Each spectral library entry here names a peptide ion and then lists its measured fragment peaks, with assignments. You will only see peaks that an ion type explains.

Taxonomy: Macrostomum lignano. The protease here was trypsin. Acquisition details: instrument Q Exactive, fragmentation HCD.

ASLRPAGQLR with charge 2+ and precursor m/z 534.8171
101.071 5 imm Q
112.087 17 imm R-NH3
131.082 7 a2
157.108 8 y1-H2O
158.093 17 y1-NH3
159.077 11 b2
173.129 26 int(SL-CO)
175.119 67 y1
201.124 13 int(SL)
254.150 12 b3-H2O
271.177 10 y2-NH3
321.189 14 y6++
390.728 11 y7-NH3++
411.235 6 b4-NH3
428.262 22 b4
473.283 7 y4
525.812 21 parent-H2O++
544.320 7 y5
624.347 6 y6-NH3
641.374 100 y6
653.374 7 b7
753.436 5 a8
780.450 13 y7-NH3
781.433 23 b8
866.521 19 a9
894.516 12 b9
How sure: 0.99

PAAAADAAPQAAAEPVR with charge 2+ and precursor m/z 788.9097
115.087 5 int(AA-CO)
141.102 21 a2
143.082 6 int(AA)
169.097 46 b2
175.119 16 y1
214.119 6 int(AAA)
240.134 65 b3
258.109 8 int(AAD)
283.177 14 a4
311.171 37 b4
329.146 12 int(AAAD)
354.214 12 y3-NH3
355.161 6 int(DAAP)
371.240 20 y3
382.209 17 b5
479.225 13 b6-H2O
497.236 24 b6
550.263 5 b7-H2O
568.273 17 b7
571.320 6 y5
639.310 8 b8
642.357 6 y6
713.396 6 y7
938.506 100 y9
1009.543 27 y10
1080.581 25 y11
1195.607 25 y12
1266.645 22 y13
1337.682 12 y14
1408.720 8 y15
How sure: 0.99